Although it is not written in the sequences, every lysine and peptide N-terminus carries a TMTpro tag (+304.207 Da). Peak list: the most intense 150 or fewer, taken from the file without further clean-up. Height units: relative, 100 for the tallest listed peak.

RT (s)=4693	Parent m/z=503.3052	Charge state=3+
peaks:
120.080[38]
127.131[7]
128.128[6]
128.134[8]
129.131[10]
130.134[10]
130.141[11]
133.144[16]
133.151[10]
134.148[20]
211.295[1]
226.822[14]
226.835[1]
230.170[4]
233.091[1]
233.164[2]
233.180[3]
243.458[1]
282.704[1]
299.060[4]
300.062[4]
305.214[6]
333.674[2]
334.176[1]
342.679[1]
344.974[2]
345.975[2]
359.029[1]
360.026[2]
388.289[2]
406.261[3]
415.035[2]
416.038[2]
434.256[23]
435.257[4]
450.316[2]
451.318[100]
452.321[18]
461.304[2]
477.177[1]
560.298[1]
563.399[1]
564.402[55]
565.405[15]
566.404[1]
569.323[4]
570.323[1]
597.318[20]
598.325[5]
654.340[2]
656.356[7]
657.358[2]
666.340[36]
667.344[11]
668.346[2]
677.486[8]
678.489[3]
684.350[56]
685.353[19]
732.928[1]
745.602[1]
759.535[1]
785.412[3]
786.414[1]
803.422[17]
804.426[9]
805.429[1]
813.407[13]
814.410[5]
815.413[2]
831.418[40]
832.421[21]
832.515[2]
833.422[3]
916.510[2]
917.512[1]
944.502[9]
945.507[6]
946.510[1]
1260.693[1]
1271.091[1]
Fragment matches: y1 at 451.318, y2 at 564.402, y2++ at 282.704, y3 at 677.486, b1 at 434.256, b2 at 597.318, b3 at 684.350, b4 at 831.418, b5 at 944.502, b3-H2O at 666.340, b4-H2O at 813.407, a1 at 406.261, a2 at 569.323, a3 at 656.356, a4 at 803.422, a5 at 916.510, immonium F at 120.080, intact tag at 305.214, reporter at 127.131, reporter at 128.128, reporter at 128.134, reporter at 129.131, reporter at 130.134, reporter at 130.141, reporter at 133.144, reporter at 133.151, reporter at 134.148, b1 13C at 435.257, y1 13C at 452.321, y2 13C at 565.405, y2 13C2 at 566.404, a2 13C at 570.323, b2 13C at 598.325, a3 13C at 657.358, b3-H2O 13C at 667.344, b3-H2O 13C2 at 668.346, y3 13C at 678.489, b3 13C at 685.353, a4 13C at 804.426, a4 13C2 at 805.429, b4-H2O 13C at 814.410, b4-H2O 13C2 at 815.413, b4 13C at 832.421, b4 13C2 at 833.422, a5 13C at 917.512, b5 13C at 945.507, b5 13C2 at 946.510
ID: EYSFLIK
Probability correct: 0.98
Mods: only the fixed ones; Formula: C60[13C]14H116N10[15N]4O18; Error: -0.4 ppm; Share of listed intensity explained: 90%; Bond coverage: 6 of 6; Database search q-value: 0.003; From protein: Adventurous gliding motility protein U (B9G79_14345, A0A1Z3NB59); Position in protein: 261-267; Precursor neutral mass: 1506.894 Da

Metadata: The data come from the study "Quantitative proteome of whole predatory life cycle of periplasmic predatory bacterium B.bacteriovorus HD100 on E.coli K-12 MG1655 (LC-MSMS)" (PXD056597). Taxon: Bdellovibrio bacteriovorus HD100. Conditions of this sample: strain: HD100 and K-12 MG1655; material: cell pellet; genotype: wild type; medium: Ca/HEPES buffer. Protease: trypsin. Spectra were acquired on Orbitrap Fusion Lumos.